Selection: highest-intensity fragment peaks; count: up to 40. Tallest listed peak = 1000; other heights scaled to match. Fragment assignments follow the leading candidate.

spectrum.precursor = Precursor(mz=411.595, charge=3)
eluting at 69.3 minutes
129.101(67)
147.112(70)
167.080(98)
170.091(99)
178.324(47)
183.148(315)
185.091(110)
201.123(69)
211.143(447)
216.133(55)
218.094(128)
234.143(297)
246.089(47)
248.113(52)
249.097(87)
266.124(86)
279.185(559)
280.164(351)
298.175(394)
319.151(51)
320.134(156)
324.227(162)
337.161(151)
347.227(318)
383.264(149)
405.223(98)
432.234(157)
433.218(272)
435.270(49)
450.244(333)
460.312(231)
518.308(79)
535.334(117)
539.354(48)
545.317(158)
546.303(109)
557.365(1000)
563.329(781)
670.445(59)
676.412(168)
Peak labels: 147.112 -> y1 +K | 234.143 -> y2 +S | 347.227 -> y3 +I | 460.312 -> y4 +L | 557.365 -> y5 +P | 279.185 -> y5^2+ | 670.445 -> y6 +L | 266.124 -> b2 +QH | 337.161 -> b3 +A | 450.244 -> b4 +L | 563.329 -> b5 +L | 676.412 -> b6 +L | 129.101 -> y1-H2O | 216.133 -> y2-H2O | 539.354 -> y5-H2O | 383.264 -> y7-H2O^2+ | 248.113 -> b2-H2O | 249.097 -> b2-NH3 | 319.151 -> b3-H2O | 320.134 -> b3-NH3 | 432.234 -> b4-H2O | 433.218 -> b4-NH3 | 545.317 -> b5-H2O | 546.303 -> b5-NH3 | 535.334 -> a5 | 183.148 -> int. LP-CO | 201.123 -> int. IS | 211.143 -> int. LP | 324.227 -> int. LLP | 435.270 -> int. HALL
Likeliest peptide: QHALLLPLISK, 99%
Modifications: none
Monoisotopic mass: 1231.7652 Da
Matched intensity: 82%
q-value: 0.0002
Neutral mass: 1231.763 Da
Order not fixed by the main ion series: Q1-H2

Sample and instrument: Species in the dataset: Yarrowia lipolytica and Rhodotorula toruloides. Proteolytic enzyme: trypsin. The peptide ions were fragmented by HCD.